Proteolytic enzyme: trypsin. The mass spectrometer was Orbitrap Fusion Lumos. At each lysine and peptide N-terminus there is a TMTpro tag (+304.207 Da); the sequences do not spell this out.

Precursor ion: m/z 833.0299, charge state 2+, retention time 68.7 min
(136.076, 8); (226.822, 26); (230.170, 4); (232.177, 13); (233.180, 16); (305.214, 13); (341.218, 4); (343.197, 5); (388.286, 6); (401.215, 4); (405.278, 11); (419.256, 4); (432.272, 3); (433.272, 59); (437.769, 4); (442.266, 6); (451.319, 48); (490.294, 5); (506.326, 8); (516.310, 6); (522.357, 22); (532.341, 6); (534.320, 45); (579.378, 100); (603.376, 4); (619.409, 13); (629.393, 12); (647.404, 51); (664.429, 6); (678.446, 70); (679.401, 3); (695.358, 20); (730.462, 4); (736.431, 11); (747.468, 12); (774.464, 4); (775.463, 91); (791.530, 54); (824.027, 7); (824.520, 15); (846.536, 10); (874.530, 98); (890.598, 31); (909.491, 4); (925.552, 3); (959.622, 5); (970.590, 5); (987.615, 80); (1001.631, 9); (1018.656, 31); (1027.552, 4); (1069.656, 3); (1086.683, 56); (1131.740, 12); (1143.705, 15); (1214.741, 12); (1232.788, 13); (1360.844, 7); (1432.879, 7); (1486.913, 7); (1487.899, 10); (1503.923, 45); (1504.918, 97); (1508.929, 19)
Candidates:
* QTIQVIVGAK	0.99
PTMs: only the fixed ones; Chemical formula: C63[13C]14H135N15[15N]4O20; Calculated monoisotopic mass: 1664.0482 Da; Mass error: -1.8 ppm; Matched intensity: 74%; Bonds covered: 9 of 9; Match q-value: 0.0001; Observed mass: 1664.045 Da; Stretches of unproven order: none
Annotated peaks: 451.32 y1, 522.36 y2, 579.38 y3, 678.45 y4, 791.53 y5, 890.60 y6, 1018.66 y7, 1131.74 y8, 1232.79 y9, 433.27 b1, 534.32 b2, 647.40 b3, 775.46 b4, 874.53 b5, 987.62 b6, 1086.68 b7, 1143.71 b8, 1214.74 b9, 1001.63 y7-NH3, 516.31 b2-H2O, 629.39 b3-H2O, 970.59 b6-NH3, 1069.66 b7-NH3, 405.28 a1, 506.33 a2, 619.41 a3, 747.47 a4, 846.54 a5, 959.62 a6, 824.03 precursor-H2O++, 824.52 precursor-NH3++, 341.22 internal IQV, 343.20 internal TIQ, 442.27 internal TIQV, 305.21 tag ion